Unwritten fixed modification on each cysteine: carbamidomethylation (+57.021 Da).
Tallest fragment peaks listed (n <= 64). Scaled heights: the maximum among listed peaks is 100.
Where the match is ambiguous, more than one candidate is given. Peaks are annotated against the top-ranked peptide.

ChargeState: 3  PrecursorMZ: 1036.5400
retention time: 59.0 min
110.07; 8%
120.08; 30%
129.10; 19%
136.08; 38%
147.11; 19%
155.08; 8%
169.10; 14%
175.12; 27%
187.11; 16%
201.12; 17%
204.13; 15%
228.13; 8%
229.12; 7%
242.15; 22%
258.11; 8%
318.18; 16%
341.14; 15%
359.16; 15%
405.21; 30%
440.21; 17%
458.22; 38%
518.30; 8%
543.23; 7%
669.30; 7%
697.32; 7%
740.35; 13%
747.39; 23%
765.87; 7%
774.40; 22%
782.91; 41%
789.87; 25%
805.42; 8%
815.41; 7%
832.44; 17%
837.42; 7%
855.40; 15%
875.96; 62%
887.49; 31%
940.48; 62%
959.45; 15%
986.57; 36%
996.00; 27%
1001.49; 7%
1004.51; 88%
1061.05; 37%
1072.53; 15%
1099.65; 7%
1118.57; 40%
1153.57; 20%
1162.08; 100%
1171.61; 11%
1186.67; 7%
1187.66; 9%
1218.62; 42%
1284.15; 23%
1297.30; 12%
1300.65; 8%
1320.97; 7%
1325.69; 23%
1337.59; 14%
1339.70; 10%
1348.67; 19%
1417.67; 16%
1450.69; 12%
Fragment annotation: y1 (147.11), y2 (204.13), y3 (318.18), y4 (405.21), y5 (518.30), y7 (774.40), y8 (887.49), y9 (986.57), y10 (1099.65), y11 (1186.67), b5 (458.22), b9 (837.42), y2-NH3 (187.11), b5-H2O (440.21), a2 (129.10), internal GETA (359.16), immonium Y (136.08)
Ranked matches: {"VGETAPPNAYTVTDLVEYSIVIQQLSNGK at M+1": 0.75, "VGETAPPN[Deamidated]AYTVTDLVEYSIVIQQLSNGK": 0.10}
Deamidation and a 13C precursor both add about 1 Da.
Organism: Homo sapiens | Precursor neutral mass: 3106.598 Da (M+1 peak)

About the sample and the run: Organism: Homo sapiens. Cleaved with trypsin. The fragments were produced by HCD.